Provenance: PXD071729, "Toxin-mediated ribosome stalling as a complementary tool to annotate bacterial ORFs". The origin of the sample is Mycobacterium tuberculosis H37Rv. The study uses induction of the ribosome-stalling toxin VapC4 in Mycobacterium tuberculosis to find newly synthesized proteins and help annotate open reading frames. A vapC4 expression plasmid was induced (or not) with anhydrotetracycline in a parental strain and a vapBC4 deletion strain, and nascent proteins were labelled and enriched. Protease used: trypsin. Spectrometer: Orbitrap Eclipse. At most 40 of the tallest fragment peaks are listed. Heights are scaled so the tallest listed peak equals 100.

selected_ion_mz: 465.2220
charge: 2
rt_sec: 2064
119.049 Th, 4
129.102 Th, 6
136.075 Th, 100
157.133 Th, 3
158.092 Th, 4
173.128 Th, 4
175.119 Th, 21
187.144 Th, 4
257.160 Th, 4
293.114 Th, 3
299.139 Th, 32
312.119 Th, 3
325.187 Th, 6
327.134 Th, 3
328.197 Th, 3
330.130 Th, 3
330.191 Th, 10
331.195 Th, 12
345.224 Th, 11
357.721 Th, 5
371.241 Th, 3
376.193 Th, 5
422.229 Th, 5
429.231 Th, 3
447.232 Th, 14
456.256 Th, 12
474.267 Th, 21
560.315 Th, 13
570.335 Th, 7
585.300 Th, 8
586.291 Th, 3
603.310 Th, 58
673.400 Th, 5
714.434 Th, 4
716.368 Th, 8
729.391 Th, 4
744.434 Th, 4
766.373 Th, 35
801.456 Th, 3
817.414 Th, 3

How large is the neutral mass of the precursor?
A neutral mass of 928.429 Da follows from (m/z − 1.00728) × 2.

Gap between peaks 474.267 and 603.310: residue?
The difference is 129.043, which corresponds to glutamate (E), residue mass 129.043.

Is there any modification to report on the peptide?
Modifications to report: none.

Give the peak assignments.
175.119: y1 +R
345.224: y3 +AV
474.267: y4 +E
603.310: y5 +E
766.373: y6 +Y
327.134: b2 +YY
158.092: y1-NH3
257.160: y2-NH3
328.197: y3-NH3
456.256: y4-H2O
585.300: y5-H2O
299.139: a2
293.114: YE internal
312.119: EEA-H2O internal
330.130: EEA internal
136.075: immonium Y

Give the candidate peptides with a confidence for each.
YYEEAVR
Estimated probability: 99%
Next best: none
Looks chimeric with: QGAILASGGR, 2+, precursor 465.26. Ions: y4 376.193, y5 447.232, y6 560.315, y7 673.400, y8 744.434, y9 801.456